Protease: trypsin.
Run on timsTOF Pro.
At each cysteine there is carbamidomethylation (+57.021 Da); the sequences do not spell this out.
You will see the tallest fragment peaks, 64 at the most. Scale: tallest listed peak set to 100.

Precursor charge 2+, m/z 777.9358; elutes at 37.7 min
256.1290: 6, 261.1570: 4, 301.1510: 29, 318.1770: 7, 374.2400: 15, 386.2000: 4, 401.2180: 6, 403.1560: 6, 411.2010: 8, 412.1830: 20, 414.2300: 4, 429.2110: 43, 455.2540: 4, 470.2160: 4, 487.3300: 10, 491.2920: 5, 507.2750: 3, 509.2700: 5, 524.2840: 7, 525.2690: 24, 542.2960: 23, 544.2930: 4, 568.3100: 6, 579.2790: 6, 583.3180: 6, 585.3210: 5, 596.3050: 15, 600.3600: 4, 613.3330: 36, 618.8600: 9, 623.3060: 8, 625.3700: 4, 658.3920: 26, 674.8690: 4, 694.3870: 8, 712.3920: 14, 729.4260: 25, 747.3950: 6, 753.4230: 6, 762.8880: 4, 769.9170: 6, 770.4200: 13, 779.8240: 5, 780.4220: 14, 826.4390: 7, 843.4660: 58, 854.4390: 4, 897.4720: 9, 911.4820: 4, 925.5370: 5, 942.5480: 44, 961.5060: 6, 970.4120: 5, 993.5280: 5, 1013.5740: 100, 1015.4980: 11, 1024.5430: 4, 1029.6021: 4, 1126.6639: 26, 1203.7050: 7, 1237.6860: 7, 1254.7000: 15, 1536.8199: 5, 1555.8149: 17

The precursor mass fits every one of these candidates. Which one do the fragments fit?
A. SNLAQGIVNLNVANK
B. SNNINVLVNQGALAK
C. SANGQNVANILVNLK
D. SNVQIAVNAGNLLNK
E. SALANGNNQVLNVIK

Answer: D, SNVQIAVNAGNLLNK.

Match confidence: 99%
Fragment assignments:
261.16,y2
374.24,y3
487.33,y4
658.39,y6
729.43,y7
843.47,y8
942.55,y9
1013.57,y10
1126.66,y11
1254.70,y12
301.15,b3
429.21,b4
542.30,b5
613.33,b6
712.39,b7
826.44,b8
897.47,b9
1237.69,y12-NH3
411.20,b4-H2O
412.18,b4-NH3
524.28,b5-H2O
525.27,b5-NH3
596.31,b6-NH3
694.39,b7-H2O
401.22,a4